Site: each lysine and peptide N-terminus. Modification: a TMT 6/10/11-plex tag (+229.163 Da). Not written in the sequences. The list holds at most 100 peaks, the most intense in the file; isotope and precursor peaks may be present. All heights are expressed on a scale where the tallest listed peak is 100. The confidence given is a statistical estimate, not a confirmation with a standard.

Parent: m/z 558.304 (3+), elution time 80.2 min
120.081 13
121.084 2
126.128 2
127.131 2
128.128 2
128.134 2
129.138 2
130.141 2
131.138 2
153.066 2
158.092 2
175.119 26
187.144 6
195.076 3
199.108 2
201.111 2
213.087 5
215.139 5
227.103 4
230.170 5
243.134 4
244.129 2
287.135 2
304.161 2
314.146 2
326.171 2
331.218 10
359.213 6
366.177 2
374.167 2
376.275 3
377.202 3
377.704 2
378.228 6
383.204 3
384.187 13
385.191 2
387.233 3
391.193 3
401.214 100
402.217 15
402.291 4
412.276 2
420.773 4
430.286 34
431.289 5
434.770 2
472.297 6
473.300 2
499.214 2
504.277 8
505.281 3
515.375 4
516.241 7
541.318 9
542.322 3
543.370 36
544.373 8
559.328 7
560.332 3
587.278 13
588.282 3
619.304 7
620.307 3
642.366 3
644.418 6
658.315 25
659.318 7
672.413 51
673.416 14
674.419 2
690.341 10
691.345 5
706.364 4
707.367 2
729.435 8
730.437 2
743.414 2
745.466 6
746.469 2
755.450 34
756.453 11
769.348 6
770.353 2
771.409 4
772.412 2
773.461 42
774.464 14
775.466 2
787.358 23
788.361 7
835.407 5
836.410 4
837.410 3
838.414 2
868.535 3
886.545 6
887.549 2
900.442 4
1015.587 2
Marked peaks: y(3) at 401.214, b(4) at 672.413, b(5) at 773.461, b(3) at 543.370, b(5)-H2O at 755.450, b(2) at 430.286, y(1) at 175.119, y(6) at 658.315, y(7) at 787.358, y(3) iso1 at 402.217, b(4) iso1 at 673.416, b(5) iso1 at 774.464, y(3)-NH3 at 384.187, y(5) at 587.278, b(5)-H2O iso1 at 756.453, b(1) at 331.218, b(3) iso1 at 544.373, y(7) iso1 at 788.361, y(4) at 516.241, y(6) iso1 at 659.318, int. TL-CO at 187.144, b(6) at 886.545, a(5) at 745.466, a(4) at 644.418, y(7)-H2O at 769.348, intact tag at 230.170, int. TL at 215.139, b(2) iso1 at 431.289, int. DP at 213.087, a(2) at 402.291, int. IE at 243.134, int. PE at 227.103, a(3) at 515.375, y(8) at 900.442, y(3)-H2O at 383.204, b(6)-H2O at 868.535, y(5) iso1 at 588.282, b(6) iso1 at 887.549, y(1)-NH3 at 158.092, tag reporter at 127.131, y(4)-NH3 at 499.214, tag reporter at 128.134, b(7) at 1015.587, int. PE-CO at 199.108, tag reporter at 130.141, tag reporter at 128.128, y(3)-NH3 iso1 at 385.191, b(5) iso2 at 775.466, y(2) at 304.161, a(5) iso1 at 746.469, y(7)-H2O iso1 at 770.353, tag reporter at 129.138, y(2)-NH3 at 287.135, y(3)²⁺ at 201.111, b(2)-H2O at 412.276, tag reporter at 131.138, tag reporter at 126.128, b(4) iso2 at 674.419
Peptide: TVIETLEAADPER 0.99
Modifications: only the fixed ones
Molecular formula: C69[13C]4H122N17[15N]O26
Share of listed intensity explained: 79%
Cleavages seen: 12 of 12
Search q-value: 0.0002
From protein: Probable prefoldin subunit 2 (Pfdn2, Q9VTE5)
Protein positions: 45-57
Residues the ladder does not order: none
Likely also present: ELSM[Oxidation]EFADITDR, 3+, precursor 557.94. Ions: y(3) at 391.193, b(2) at 472.297, y(4) at 504.277, b(3) at 559.328, y(5) at 619.304, y(6) at 690.341, b(4) at 706.364, b(5) at 835.407, y(7) at 837.410

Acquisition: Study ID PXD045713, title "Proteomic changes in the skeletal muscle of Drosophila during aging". This one is from Drosophila melanogaster. Conditions of this sample: run type: fraction series; strain: w1118; material: thorax (skeletal muscle), male; mixed conditions: age 1 week and 8 weeks; fraction: 9. Peptides were produced with trypsin as the protease. Fragment spectra were generated by HCD and measured on Orbitrap Fusion.